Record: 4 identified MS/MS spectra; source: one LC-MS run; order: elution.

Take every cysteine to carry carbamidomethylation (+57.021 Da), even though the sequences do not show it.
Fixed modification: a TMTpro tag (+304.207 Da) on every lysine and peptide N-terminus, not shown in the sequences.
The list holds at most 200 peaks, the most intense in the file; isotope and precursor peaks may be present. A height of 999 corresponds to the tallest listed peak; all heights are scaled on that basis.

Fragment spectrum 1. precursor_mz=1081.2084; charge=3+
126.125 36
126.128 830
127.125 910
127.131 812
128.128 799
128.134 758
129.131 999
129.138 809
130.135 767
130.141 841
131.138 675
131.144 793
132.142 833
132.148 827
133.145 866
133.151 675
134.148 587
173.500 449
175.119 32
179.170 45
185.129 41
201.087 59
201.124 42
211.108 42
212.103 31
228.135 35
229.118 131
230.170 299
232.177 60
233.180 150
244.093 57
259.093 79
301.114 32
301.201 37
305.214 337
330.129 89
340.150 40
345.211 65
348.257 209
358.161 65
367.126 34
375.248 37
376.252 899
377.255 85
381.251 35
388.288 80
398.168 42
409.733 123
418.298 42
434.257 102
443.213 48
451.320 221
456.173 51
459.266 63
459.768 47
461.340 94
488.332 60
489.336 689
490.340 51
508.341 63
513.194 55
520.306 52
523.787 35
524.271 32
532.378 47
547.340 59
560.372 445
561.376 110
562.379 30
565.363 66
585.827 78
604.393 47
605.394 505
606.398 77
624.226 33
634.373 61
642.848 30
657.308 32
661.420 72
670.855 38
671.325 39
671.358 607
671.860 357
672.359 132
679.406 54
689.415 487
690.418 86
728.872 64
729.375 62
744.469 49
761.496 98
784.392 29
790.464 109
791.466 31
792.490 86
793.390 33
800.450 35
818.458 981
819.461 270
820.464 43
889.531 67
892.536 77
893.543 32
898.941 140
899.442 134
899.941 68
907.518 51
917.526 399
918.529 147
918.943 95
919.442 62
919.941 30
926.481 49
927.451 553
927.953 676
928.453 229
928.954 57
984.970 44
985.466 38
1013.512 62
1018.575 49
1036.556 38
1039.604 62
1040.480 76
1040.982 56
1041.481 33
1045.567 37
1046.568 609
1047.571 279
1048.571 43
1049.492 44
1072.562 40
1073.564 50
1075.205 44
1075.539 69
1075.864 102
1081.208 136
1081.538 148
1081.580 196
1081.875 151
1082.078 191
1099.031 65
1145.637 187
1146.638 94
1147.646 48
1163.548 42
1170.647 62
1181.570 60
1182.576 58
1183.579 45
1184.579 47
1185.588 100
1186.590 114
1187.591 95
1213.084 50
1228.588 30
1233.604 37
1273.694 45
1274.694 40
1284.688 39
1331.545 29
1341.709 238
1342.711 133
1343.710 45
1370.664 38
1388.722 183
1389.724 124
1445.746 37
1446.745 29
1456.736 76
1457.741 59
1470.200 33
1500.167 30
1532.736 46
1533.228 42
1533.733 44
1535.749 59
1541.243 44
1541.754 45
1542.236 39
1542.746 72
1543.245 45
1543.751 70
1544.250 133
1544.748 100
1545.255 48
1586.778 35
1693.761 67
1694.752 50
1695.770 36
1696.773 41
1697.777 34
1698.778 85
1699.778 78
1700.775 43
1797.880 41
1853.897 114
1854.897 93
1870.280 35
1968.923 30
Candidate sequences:
1. ALAEEVEVQDGPNEDGNMFMRPGK [99%]
Calculated monoisotopic mass: 3240.6040 Da; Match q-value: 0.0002
Ion assignments: 129.131 is reporter ion, 818.458 is b5, 127.125 is reporter ion, 376.252 is b1, 133.145 is reporter ion, 130.141 is reporter ion, 132.142 is reporter ion, 126.128 is reporter ion, 132.148 is reporter ion, 127.131 is reporter ion, 129.138 is reporter ion, 128.128 is reporter ion, 131.144 is reporter ion, 130.135 is reporter ion, 128.134 is reporter ion, 489.336 is b2, 927.953 is y14++ iso1, 131.138 is reporter ion, 133.151 is reporter ion, 1046.568 is b7, 671.358 is y9++, 134.148 is reporter ion, 927.451 is y14++, 605.394 is y3, 689.415 is b4, 560.372 is b3, 917.526 is b6, 671.860 is y9++ iso1, 305.214 is whole tag, 1047.571 is b7 iso1, 819.461 is b5 iso1, 1341.709 is y9, 928.453 is y14++ iso2, 451.320 is y1, 348.257 is a1, 1145.637 is b8, 1388.722 is b10, 1081.875 is precursor+++ iso2, 1081.538 is precursor+++ iso1, 918.529 is b6 iso1, 898.941 is y13++, 1081.208 is precursor+++, 899.442 is y13++ iso1, 1342.711 is y9 iso1, 672.359 is y9++ iso2, 229.118 is internal EV, 1389.724 is b10 iso1, 1853.897 is y14, 561.376 is b3 iso1, 790.464 is a5, 1075.864 is precursor-H2O+++ iso2, 761.496 is y4, 918.943 is y14-NH3++, 461.340 is a2, 1146.638 is b8 iso1, 1854.897 is y14 iso1, 330.129 is internal AEE, 690.418 is b4 iso1, 377.255 is b1 iso1, 259.093 is internal EE, 585.827 is y7++, 892.536 is y5, 606.398 is y3 iso1, 1456.736 is y10, 1040.480 is y16-NH3++, 661.420 is a4, 1075.539 is precursor-H2O+++ iso1, 899.941 is y13++ iso2, 889.531 is a6, 358.161 is internal EEV, 728.872 is y10++, 508.341 is y2, 919.442 is y14-NH3++ iso1, 1039.604 is y6, 1170.647 is y7, 729.375 is y10++ iso1, 201.087 is internal AE, 1457.741 is y10 iso1, 244.093 is internal QD, 928.954 is y14++ iso3, 1040.982 is y16-NH3++ iso1, 513.194 is internal PNEDG, 520.306 is y6++, 490.340 is b2 iso1, 456.173 is internal PNED, 744.469 is y4-NH3, 1018.575 is a7, 443.213 is internal LAEE, 1147.646 is b8 iso2, 532.378 is a3, 1343.710 is y9 iso2, 1273.694 is b9, 984.970 is y15++, 1075.205 is precursor-H2O+++, 1048.571 is b7 iso2, 820.464 is b5 iso2, 398.168 is internal QDGP, 211.108 is internal EV-H2O, 201.124 is internal EV-CO, 185.129 is internal LA, 340.150 is internal EEV-H2O, 1274.694 is b9 iso1, 1284.688 is y8, 985.466 is y15++ iso1, 1445.746 is b11, 126.125 is reporter ion, 228.135 is internal VQ, 800.450 is b5-H2O, 381.251 is y4++, 793.390 is y11++, 1041.481 is y16-NH3++ iso2, 301.114 is internal QDG, 893.543 is y5 iso1, 791.466 is a5 iso1, 212.103 is internal PN, 919.941 is y14-NH3++ iso2, 642.848 is y8++, 1968.923 is y15, 562.379 is b3 iso2, 1446.745 is b11 iso1, 784.392 is y11-H2O++

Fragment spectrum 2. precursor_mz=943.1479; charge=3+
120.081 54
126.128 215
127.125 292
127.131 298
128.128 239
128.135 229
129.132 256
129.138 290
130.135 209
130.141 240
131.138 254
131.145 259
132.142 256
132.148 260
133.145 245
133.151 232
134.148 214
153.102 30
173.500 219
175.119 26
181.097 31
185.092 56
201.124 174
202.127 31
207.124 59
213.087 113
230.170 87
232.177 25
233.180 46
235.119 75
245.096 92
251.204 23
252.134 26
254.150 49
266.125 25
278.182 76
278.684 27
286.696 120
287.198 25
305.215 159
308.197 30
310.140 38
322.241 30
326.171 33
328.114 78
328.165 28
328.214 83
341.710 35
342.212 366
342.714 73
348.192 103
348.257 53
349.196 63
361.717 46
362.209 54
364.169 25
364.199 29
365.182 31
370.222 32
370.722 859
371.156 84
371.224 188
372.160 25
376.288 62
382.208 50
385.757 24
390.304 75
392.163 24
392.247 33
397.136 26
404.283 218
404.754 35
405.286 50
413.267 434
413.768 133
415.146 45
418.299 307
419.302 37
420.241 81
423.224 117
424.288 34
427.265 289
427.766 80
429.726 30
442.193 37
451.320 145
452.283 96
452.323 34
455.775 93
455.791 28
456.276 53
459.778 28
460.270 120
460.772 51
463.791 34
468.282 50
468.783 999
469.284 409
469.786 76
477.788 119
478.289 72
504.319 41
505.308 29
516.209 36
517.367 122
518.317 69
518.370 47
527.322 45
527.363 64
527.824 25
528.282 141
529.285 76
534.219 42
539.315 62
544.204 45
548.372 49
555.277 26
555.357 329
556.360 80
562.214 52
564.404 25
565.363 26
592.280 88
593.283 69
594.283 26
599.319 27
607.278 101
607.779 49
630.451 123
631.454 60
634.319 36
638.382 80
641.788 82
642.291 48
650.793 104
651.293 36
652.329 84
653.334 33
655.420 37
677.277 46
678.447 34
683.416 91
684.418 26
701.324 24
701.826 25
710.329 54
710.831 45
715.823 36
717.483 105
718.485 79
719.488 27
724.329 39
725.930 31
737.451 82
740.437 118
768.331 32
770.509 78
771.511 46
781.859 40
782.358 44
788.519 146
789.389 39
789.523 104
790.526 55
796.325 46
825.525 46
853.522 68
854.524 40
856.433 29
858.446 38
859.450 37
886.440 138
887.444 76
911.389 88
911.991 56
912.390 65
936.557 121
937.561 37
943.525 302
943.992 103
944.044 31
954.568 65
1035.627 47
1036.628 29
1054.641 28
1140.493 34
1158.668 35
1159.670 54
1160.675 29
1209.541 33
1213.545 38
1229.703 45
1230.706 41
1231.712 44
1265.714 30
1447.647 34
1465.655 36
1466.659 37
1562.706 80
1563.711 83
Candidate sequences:
1. LHQGITVPDPPLDTQPHPDDSFP [99%]
Calculated monoisotopic mass: 2826.4149 Da; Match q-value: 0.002
Ion assignments: 468.783 is b6-H2O++, 370.722 is b4++, 469.284 is b6-H2O++ iso1, 342.212 is b3++, 555.357 is b2, 418.299 is b1, 127.131 is reporter ion, 127.125 is reporter ion, 129.138 is reporter ion, 427.265 is b5++, 132.148 is reporter ion, 131.145 is reporter ion, 129.132 is reporter ion, 132.142 is reporter ion, 131.138 is reporter ion, 133.145 is reporter ion, 130.141 is reporter ion, 128.128 is reporter ion, 133.151 is reporter ion, 128.135 is reporter ion, 126.128 is reporter ion, 134.148 is reporter ion, 130.135 is reporter ion, 371.224 is b4++ iso1, 201.124 is internal TV, 305.215 is whole tag, 936.557 is b6-H2O, 477.788 is b6++, 740.437 is b4, 423.224 is internal DPPL, 213.087 is internal PD, 683.416 is b3, 911.389 is y8, 652.329 is internal PPLDTQ, 1563.711 is y14 iso1, 556.360 is b2 iso1, 1562.706 is y14, 427.766 is b5++ iso1, 328.114 is internal PDD, 469.786 is b6-H2O++ iso2, 278.182 is b2++, 390.304 is a1, 235.119 is internal PH, 342.714 is b3++ iso1, 478.289 is b6++ iso1, 518.317 is b7-H2O++, 853.522 is b5, 954.568 is b6, 912.390 is y8 iso1, 527.363 is a2, 207.124 is internal PH-CO, 185.092 is internal PD-CO, 120.081 is immonium F, 362.209 is b4-NH3++, 562.214 is y5-H2O, 1035.627 is b7-H2O, 825.525 is a5, 677.277 is y6, 361.717 is b4-H2O++, 796.325 is y7-H2O, 527.322 is b7++, 415.146 is internal PDDS, 782.358 is y14++ iso1, 854.524 is b5 iso1, 781.859 is y14++, 724.329 is y13-H2O++, 310.140 is internal PDP, 442.193 is internal DTQP, 655.420 is a3, 1466.659 is y13 iso1, 937.561 is b6-H2O iso1, 419.302 is b1 iso1, 1465.655 is y13, 1140.493 is y10, 1447.647 is y13-H2O, 653.334 is internal PPLDTQ iso1, 326.171 is internal PLD, 202.127 is internal TV iso1, 308.197 is internal PPL, 1265.714 is b9, 1036.628 is b7-H2O iso1, 278.684 is b2++ iso1, 684.418 is b3 iso1, 555.277 is internal PLDTQ, 266.125 is internal HQ, 527.824 is b7++ iso1

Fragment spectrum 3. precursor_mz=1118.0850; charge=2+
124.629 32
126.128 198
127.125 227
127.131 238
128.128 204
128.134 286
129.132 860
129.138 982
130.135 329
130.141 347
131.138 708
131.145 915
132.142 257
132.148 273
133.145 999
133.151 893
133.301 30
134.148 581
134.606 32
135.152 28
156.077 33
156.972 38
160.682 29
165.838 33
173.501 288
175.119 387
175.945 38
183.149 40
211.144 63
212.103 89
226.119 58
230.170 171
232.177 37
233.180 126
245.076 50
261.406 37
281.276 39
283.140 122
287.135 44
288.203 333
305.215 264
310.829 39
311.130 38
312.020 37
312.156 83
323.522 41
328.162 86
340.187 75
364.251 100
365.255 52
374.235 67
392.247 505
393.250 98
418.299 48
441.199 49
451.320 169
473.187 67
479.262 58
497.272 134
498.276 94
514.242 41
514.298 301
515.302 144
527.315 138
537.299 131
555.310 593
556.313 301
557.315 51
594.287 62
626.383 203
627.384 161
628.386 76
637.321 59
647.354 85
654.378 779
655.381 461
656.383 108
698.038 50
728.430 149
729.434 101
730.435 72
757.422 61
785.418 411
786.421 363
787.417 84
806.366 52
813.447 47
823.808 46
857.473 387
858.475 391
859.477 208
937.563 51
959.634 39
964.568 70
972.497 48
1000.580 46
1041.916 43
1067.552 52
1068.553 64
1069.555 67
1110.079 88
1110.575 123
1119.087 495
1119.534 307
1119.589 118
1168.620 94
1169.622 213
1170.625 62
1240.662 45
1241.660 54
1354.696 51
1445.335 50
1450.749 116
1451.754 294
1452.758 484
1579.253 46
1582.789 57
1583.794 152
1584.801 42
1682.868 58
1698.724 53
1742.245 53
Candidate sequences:
1. SYVMPNAPVDETLPLER [99%]
Calculated monoisotopic mass: 2234.1578 Da; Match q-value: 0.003
Ion assignments: 133.145 is reporter ion, 129.138 is reporter ion, 131.145 is reporter ion, 133.151 is reporter ion, 129.132 is reporter ion, 654.378 is b3, 131.138 is reporter ion, 555.310 is b2, 134.148 is reporter ion, 392.247 is b1, 655.381 is b3 iso1, 785.418 is b4, 858.475 is y7 iso1, 857.473 is y7, 175.119 is y1, 786.421 is b4 iso1, 130.141 is reporter ion, 130.135 is reporter ion, 514.298 is y4, 556.313 is b2 iso1, 128.134 is reporter ion, 132.148 is reporter ion, 305.215 is whole tag, 132.142 is reporter ion, 127.131 is reporter ion, 127.125 is reporter ion, 859.477 is y7 iso2, 128.128 is reporter ion, 626.383 is a3, 126.128 is reporter ion, 627.384 is a3 iso1, 728.430 is y6, 515.302 is y4 iso1, 527.315 is a2, 497.272 is y4-NH3, 537.299 is b2-H2O, 283.140 is internal PNA, 1450.749 is y13, 656.383 is b3 iso2, 729.434 is y6 iso1, 364.251 is a1, 393.250 is b1 iso1, 498.276 is y4-NH3 iso1, 1168.620 is y10, 212.103 is internal PN, 787.417 is b4 iso2, 312.156 is internal PVD, 628.386 is a3 iso2, 340.187 is internal PLE, 730.435 is y6 iso2, 1069.555 is b7 iso2, 1068.553 is b7 iso1, 211.144 is internal LP, 594.287 is internal PNAPVD, 757.422 is a4, 479.262 is internal PNAPV, 365.255 is a1 iso1, 1067.552 is b7, 557.315 is b2 iso2, 245.076 is internal DE, 441.199 is internal PVDE, 972.497 is y8, 287.135 is y2-NH3, 183.149 is internal LP-CO, 135.152 is reporter ion

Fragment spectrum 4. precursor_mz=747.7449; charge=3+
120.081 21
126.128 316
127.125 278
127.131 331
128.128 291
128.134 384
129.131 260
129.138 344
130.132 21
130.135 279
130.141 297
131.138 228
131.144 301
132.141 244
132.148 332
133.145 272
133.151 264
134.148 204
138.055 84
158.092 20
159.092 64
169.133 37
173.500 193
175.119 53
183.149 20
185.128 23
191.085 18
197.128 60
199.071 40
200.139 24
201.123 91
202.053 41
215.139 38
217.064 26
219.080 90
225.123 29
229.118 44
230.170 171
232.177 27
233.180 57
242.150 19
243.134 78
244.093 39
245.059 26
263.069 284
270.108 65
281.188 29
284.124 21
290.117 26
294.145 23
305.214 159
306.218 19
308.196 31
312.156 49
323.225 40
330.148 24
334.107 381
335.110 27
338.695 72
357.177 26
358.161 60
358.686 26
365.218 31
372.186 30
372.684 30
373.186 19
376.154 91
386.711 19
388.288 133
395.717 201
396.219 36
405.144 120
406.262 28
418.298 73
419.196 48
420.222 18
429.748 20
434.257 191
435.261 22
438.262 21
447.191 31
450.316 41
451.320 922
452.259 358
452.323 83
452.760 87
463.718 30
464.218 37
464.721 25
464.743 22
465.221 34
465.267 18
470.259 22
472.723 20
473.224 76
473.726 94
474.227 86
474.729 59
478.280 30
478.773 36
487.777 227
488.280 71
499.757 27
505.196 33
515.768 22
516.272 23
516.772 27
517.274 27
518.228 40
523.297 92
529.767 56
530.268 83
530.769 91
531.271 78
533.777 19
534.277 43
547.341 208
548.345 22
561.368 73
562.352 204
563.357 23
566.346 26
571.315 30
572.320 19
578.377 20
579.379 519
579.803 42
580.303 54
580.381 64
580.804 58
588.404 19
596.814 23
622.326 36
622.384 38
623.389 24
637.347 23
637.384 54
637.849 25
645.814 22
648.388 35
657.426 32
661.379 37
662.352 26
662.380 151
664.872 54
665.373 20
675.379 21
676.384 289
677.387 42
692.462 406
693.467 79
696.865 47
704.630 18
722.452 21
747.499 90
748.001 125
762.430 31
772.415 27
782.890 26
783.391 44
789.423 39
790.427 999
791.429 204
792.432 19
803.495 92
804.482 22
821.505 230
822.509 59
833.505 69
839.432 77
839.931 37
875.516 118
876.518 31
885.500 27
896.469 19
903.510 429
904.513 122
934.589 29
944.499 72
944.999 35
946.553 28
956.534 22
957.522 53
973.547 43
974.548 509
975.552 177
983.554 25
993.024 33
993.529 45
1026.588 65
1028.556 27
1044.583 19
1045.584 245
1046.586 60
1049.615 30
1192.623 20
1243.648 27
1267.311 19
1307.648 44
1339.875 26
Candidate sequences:
1. ELENLAAM[Oxidation]DLELQK [99%]
Calculated monoisotopic mass: 2240.2219 Da; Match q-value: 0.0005
Ion assignments: 790.427 is b4, 451.320 is y1, 579.379 is y2, 974.548 is b6, 903.510 is b5, 692.462 is y3, 128.134 is reporter ion, 334.107 is internal AM[Oxidation]D, 129.138 is reporter ion, 132.148 is reporter ion, 127.131 is reporter ion, 126.128 is reporter ion, 131.144 is reporter ion, 130.141 is reporter ion, 128.128 is reporter ion, 676.384 is b3, 263.069 is internal M[Oxidation]D, 130.135 is reporter ion, 127.125 is reporter ion, 133.145 is reporter ion, 133.151 is reporter ion, 129.131 is reporter ion, 1045.584 is b7, 132.141 is reporter ion, 821.505 is y4, 131.138 is reporter ion, 547.341 is b2, 562.352 is y2-NH3, 134.148 is reporter ion, 791.429 is b4 iso1, 434.257 is b1, 975.552 is b6 iso1, 305.214 is whole tag, 904.513 is b5 iso1, 405.144 is internal AAM[Oxidation]D, 875.516 is a5, 803.495 is y4-H2O, 376.154 is internal M[Oxidation]DL, 201.123 is internal DL-CO, 219.080 is internal AM[Oxidation], 452.323 is y1 iso1, 693.467 is y3 iso1, 243.134 is internal LE, 839.432 is y12-NH3++, 561.368 is y2-H2O, 580.381 is y2 iso1, 1046.586 is b7 iso1, 358.161 is internal DLE, 822.509 is y4 iso1, 957.522 is b6-NH3, 1307.648 is b9, 229.118 is internal DL, 677.387 is b3 iso1, 244.093 is internal EN, 215.139 is internal LE-CO, 839.931 is y12-NH3++ iso1, 648.388 is a3, 505.196 is internal M[Oxidation]DLE, 762.430 is a4, 876.518 is a5 iso1, 447.191 is internal AM[Oxidation]DL, 1049.615 is y6, 934.589 is y5, 225.123 is internal LE-H2O, 946.553 is a6, 406.262 is a1, 772.415 is b4-H2O, 1243.648 is b9-CH4SO, 335.110 is internal AM[Oxidation]D iso1, 885.500 is b5-H2O, 1028.556 is b7-NH3, 357.177 is internal LEN, 290.117 is internal AAM[Oxidation], 185.128 is internal LA, 563.357 is y2-NH3 iso1, 956.534 is b6-H2O, 470.259 is internal LENL, 548.345 is b2 iso1, 804.482 is y4-NH3, 435.261 is b1 iso1, 130.132 is reporter ion, 1192.623 is b8, 306.218 is whole tag iso1, 242.150 is internal LQ, 792.432 is b4 iso2, 191.085 is internal AM[Oxidation]-CO

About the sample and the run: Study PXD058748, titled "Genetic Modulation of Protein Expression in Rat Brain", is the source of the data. Sample species: Rattus norvegicus. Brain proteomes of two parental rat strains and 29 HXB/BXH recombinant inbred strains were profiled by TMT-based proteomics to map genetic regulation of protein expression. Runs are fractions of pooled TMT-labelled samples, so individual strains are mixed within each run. Recorded for this sample: material: whole brain. The digestion used trypsin. Instrument: Orbitrap Fusion (fragmentation by HCD).